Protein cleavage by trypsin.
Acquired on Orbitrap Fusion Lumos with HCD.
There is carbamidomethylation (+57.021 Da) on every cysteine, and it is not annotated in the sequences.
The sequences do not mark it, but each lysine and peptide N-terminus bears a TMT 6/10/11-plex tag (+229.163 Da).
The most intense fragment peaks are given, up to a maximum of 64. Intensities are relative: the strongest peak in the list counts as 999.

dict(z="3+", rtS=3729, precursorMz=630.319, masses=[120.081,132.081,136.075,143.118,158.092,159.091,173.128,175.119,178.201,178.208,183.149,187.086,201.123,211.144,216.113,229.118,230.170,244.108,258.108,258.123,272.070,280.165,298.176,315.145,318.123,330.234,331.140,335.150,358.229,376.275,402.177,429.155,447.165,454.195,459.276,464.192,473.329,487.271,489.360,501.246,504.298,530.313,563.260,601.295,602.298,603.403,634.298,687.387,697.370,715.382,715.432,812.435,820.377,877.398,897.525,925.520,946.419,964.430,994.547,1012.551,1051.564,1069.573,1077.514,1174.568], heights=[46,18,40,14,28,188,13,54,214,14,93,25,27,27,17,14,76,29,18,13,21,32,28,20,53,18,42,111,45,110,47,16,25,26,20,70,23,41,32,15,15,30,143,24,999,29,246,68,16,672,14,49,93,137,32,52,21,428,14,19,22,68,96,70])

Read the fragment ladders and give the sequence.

Neutral precursor mass: 1887.935 Da, from m/z 630.319 at charge 3+.

Take water plus a proton (19.018) as the start and read the y series from the C-terminus:
y1 175.119: +156.101 = R
y2 335.150: +160.031 = C(+57.02)
y3 464.192: +129.042 = E
y4 563.260: +99.068 = V
y5 634.298: +71.038 = A
y6 820.377: +186.079 = W
y7 877.398: +57.021 = G
y8 964.430: +87.032 = S
y9 1077.514: +113.084 = L/I
y10 1174.568: +97.054 = P
From the last y ion to the intact peptide (MH+): 714.37 = a gap (residues unknown)

b ions: N-terminus first, starting mass one proton (1.007):
b1 358.229: +357.222 = Q with the terminal +229.16
b2 487.271: +129.042 = E
b3 602.298: +115.027 = D
b4 715.382: +113.084 = L/I
b5 812.435: +97.053 = P
b6 925.520: +113.085 = L/I
b7 1012.551: +87.031 = S
b8 1069.573: +57.022 = G

Spectrum assigned to QEDIPISGWAVECR (calc. 1887.935 Da). The steps do not tell L from I, so the letters chosen there are not shown by the ladders.

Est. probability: 99%
Assignments: b(3) = 602.30, b(4) = 715.38, y(8) = 964.43, y(5) = 634.30, W immonium = 159.09, y(4) = 563.26, y(7) = 877.40, y(2) = 335.15, y(9) = 1077.51, y(6) = 820.38, int(IP-28) = 183.15, cleaved tag = 230.17, y(10) = 1174.57, y(3) = 464.19, a(4) = 687.39, b(8) = 1069.57, y(1) = 175.12, y(2)-17 = 318.12, b(6) = 925.52, b(5) = 812.44, y(6)-17^2 = 402.18, b(1) = 358.23, int(SGW) = 331.14, b(2) = 487.27, int(PIS-18) = 280.17, a(6) = 897.53, int(GW) = 244.11, y(1)-17 = 158.09, int(PIS) = 298.18, int(IP) = 211.14, int(IS) = 201.12, y(3)-17 = 447.17, b(8)-18 = 1051.56, y(8)-18 = 946.42, int(GWA) = 315.15, a(2) = 459.28, b(7) = 1012.55, a(1) = 330.23, int(GW-28) = 216.11, b(4)-18 = 697.37, int(DI) = 229.12, b(7)-18 = 994.55, int(WA) = 258.12, int(IS-28) = 173.13